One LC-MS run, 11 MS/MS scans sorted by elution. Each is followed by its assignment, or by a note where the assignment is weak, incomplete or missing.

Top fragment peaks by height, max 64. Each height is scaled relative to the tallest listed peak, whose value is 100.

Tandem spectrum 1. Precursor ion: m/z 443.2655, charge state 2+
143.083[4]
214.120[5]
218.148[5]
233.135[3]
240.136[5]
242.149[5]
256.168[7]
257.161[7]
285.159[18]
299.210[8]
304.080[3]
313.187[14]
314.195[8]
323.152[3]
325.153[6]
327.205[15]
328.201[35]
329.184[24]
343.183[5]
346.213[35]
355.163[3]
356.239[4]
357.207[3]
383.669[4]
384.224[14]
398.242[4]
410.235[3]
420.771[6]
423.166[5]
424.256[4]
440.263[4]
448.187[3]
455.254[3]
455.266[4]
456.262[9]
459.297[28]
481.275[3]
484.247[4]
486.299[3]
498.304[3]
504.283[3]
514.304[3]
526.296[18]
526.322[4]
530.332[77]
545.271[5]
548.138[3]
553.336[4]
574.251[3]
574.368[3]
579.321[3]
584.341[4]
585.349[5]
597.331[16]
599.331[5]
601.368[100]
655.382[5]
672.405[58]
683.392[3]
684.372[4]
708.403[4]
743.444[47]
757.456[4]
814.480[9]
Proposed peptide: unknown

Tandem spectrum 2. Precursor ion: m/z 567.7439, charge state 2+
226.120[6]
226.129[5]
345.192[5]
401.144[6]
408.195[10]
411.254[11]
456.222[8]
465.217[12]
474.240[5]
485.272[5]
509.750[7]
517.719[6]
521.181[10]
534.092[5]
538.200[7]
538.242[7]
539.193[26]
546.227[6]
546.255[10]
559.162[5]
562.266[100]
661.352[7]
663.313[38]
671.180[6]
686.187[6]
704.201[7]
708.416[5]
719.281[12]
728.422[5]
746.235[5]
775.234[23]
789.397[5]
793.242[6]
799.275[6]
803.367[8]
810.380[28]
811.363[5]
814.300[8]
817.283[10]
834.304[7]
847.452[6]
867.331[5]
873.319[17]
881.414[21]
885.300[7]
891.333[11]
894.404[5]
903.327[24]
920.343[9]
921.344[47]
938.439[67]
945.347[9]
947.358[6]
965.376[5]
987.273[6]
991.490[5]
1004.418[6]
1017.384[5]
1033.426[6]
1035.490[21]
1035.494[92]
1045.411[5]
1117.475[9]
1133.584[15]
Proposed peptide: not identified

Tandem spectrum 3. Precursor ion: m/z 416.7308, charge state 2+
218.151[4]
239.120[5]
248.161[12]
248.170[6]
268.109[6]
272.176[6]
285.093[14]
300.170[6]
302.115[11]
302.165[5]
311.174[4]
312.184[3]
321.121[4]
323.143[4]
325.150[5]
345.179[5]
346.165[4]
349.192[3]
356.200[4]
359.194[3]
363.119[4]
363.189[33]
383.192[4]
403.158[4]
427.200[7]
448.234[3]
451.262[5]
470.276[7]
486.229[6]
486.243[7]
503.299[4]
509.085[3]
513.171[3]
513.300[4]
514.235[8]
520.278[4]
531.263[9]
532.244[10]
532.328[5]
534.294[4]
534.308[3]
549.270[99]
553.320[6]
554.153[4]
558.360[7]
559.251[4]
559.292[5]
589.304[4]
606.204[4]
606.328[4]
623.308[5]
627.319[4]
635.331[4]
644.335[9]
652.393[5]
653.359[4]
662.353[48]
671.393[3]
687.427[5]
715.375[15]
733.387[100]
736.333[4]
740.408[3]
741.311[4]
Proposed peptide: unidentified

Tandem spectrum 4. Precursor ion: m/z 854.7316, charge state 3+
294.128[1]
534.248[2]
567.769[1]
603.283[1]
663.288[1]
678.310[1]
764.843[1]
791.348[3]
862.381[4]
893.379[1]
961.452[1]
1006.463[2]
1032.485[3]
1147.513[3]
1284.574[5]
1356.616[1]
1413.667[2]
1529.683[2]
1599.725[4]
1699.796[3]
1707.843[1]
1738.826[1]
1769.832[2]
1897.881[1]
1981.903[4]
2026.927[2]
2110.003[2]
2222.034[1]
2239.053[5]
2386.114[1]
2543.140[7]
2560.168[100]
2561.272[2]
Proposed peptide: GADSVIMDLLEDPAC[+71.0371]VPDINM[+15.9949]EK [outside chance]
Interpreted peaks: 862.381 y7, 961.452 y8, 1356.616 b13, 1529.683 y13-H2O
Looks chimeric with: C[+71.0371]FEKNEAIQAAHDAVAQEGQC[+71.0371]R [z=3] - 534.248 y4, 663.288 y5, 791.348 y6, 893.379 b7, 1006.463 b8, 1032.485 y9, 1147.513 y10, 1284.574 y11, 1413.667 b12, 1599.725 b14, 1738.826 y16, 1769.832 b16, 1897.881 b17, 1981.903 y18, 2026.927 b18, 2110.003 y19, 2239.053 y20, 2386.114 y21

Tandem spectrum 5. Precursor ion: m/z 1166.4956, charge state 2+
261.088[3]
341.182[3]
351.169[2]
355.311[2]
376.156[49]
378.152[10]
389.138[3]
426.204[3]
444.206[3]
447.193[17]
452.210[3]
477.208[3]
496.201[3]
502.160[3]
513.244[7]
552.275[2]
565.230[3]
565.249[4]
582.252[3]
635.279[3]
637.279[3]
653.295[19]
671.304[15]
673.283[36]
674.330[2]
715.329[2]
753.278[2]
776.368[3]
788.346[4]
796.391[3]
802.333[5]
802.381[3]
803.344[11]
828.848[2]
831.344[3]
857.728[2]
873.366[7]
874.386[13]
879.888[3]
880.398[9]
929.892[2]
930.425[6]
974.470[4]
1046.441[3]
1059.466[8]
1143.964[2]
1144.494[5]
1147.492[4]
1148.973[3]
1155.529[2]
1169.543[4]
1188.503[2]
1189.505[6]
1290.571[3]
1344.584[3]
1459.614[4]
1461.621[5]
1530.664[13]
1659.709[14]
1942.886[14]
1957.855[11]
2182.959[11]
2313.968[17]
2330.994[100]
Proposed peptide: no peptide assigned

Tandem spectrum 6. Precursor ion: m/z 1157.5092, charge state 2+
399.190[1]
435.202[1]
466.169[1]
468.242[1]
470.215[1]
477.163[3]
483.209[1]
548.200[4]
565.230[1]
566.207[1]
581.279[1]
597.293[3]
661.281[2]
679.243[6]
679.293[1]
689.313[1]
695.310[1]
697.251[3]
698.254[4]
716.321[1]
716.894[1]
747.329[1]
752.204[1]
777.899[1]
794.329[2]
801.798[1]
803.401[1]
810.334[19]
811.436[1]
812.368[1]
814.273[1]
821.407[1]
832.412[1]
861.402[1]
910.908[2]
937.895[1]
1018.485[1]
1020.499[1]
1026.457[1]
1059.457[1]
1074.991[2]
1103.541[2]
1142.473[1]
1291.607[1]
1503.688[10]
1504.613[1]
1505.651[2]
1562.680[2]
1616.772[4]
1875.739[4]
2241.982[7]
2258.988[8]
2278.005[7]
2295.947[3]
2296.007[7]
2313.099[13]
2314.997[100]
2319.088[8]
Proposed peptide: none found

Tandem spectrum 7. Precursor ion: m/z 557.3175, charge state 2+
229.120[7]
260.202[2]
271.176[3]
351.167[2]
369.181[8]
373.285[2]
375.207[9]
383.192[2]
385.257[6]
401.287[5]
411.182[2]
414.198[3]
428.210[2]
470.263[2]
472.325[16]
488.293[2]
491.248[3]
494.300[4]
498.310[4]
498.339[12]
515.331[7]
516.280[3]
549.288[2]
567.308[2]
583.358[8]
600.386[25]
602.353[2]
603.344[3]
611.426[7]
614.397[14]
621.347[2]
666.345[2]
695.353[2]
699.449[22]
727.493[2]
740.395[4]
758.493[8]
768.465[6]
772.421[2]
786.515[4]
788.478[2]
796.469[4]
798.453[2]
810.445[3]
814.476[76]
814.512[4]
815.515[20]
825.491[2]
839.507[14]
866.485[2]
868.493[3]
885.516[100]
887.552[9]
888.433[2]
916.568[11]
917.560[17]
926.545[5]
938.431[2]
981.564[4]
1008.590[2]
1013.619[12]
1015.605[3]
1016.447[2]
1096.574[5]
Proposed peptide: no peptide assigned

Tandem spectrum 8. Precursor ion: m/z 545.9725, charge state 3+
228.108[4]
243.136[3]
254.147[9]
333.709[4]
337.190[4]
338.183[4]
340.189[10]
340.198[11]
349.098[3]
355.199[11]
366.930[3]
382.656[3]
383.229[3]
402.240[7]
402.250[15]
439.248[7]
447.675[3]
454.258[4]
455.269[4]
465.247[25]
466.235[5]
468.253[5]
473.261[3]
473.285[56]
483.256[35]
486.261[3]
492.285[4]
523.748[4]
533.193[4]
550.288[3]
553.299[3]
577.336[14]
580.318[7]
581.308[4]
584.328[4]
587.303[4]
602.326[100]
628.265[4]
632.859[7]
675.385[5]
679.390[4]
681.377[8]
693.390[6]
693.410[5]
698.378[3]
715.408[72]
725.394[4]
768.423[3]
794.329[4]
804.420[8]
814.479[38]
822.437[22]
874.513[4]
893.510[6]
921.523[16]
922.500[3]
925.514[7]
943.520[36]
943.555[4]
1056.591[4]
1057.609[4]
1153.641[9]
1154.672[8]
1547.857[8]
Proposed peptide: none found

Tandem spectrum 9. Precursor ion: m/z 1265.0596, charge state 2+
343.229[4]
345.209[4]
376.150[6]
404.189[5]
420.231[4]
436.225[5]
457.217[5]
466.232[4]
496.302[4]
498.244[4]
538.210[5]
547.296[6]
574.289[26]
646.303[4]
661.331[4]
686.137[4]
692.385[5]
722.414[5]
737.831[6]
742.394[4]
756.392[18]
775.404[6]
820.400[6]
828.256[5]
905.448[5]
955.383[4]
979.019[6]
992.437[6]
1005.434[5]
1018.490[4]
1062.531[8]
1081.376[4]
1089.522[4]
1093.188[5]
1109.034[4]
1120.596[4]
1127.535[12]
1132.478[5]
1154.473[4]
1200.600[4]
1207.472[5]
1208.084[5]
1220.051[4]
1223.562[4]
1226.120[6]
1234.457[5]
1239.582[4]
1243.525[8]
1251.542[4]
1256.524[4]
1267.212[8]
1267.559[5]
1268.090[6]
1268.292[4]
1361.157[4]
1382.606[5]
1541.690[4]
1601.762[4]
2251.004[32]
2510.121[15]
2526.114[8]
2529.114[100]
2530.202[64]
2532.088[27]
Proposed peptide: no confident match

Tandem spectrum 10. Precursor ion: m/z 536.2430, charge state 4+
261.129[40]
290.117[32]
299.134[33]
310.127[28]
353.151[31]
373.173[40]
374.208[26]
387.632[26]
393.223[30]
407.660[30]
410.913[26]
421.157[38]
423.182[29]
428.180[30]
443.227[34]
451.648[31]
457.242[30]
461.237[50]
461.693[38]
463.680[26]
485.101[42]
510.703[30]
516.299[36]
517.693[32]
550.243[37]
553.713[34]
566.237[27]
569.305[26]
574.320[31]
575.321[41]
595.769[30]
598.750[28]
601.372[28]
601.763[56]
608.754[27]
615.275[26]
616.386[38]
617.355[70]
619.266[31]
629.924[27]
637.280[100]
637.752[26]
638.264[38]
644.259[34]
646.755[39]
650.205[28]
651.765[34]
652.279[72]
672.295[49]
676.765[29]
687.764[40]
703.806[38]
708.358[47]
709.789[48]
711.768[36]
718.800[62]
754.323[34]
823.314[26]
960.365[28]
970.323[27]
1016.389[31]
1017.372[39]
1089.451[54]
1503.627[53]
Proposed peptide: not identified

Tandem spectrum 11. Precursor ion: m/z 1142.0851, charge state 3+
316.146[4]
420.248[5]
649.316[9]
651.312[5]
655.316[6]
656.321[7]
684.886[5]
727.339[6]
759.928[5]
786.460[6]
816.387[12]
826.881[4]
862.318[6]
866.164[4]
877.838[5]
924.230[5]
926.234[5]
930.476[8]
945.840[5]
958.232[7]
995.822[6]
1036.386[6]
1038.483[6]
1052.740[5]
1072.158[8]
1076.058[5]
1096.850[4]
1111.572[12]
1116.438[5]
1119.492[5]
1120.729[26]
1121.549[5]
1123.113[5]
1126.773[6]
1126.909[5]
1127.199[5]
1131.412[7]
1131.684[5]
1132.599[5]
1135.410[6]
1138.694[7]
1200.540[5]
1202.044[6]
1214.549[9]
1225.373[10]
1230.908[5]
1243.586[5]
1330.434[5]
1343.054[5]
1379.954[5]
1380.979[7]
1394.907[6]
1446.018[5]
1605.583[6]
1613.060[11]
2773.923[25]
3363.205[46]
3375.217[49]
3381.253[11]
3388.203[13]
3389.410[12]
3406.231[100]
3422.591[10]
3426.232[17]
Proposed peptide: no reliable match

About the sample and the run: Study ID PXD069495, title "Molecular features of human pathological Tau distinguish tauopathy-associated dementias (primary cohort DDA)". Material from Homo sapiens was analysed. Recorded for this sample: material: cerebral cortex; clinical group: Alzheimer disease; extract: sarkosyl-insoluble fraction. Digestion was done with trypsin. The spectra were recorded on timsTOF Pro.